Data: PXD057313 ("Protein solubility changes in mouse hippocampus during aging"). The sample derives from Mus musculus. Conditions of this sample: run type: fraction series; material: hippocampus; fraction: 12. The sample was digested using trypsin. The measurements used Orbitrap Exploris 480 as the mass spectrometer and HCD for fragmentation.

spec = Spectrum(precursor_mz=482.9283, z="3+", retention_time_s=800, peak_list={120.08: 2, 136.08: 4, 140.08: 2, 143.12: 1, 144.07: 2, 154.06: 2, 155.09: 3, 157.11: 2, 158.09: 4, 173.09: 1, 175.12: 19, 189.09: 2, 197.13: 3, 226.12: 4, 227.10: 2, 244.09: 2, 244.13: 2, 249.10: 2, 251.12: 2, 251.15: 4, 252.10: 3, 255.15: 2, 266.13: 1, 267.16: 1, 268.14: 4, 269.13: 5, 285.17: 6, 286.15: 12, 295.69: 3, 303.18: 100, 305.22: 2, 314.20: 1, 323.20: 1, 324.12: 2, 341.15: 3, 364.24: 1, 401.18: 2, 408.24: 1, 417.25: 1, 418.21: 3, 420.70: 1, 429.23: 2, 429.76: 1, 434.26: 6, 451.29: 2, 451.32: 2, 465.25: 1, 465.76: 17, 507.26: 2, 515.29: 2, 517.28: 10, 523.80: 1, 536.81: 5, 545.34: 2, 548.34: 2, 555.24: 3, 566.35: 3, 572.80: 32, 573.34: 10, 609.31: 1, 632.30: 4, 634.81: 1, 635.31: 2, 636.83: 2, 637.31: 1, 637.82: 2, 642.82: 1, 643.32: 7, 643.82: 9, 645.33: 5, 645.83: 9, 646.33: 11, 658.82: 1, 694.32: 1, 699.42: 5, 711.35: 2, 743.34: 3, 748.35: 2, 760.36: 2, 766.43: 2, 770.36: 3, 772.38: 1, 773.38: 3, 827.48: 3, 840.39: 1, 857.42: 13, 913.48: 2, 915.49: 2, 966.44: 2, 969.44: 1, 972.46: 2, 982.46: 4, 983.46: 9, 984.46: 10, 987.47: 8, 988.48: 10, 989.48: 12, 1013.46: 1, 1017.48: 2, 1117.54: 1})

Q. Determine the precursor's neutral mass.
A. (m/z − 1.00728) × 3 = 1445.763 Da.

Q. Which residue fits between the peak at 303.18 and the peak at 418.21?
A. Here the gap is 115.03, a match for aspartate (D) with its residue mass of 115.03.

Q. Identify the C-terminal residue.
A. R, that is, arginine.

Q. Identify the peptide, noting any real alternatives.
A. [TMTpro]-ERPQDVDQR
Posterior probability: 0.99

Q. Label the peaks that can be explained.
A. 303.18 y2, 572.80 b7^2, 175.12 y1, 465.76 b5^2, 857.42 y7, 286.15 y2-NH3, 573.34 b2-NH3, 517.28 y4, 285.17 y2-H2O, 434.26 b1, 226.12 internal PQ, 158.09 y1-NH3, 632.30 y5, 743.34 y6-NH3, 341.15 internal PQD, 295.69 b2^2, 418.21 y3, 555.24 internal PQDVD, 305.22 cleaved tag, 760.36 y6, 157.11 y1-H2O, 636.83 b8^2, 244.09 internal QD, 515.29 b6^2, 913.48 b5-NH3, 401.18 y3-NH3, 507.26 y8^2, 420.70 y7-NH3^2, 408.24 b4^2, 840.39 y7-NH3

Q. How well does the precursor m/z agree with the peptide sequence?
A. Compared with the calculated m/z (482.9255), the error amounts to +5.7 ppm.

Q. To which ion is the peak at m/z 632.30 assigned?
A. The ion y5 gives the peak at m/z 632.30; it corresponds to the last 5 residues (DVDQR), charge 1+.

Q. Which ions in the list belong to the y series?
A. y1, y2, y3, y4, y5, y6, y7 and y8.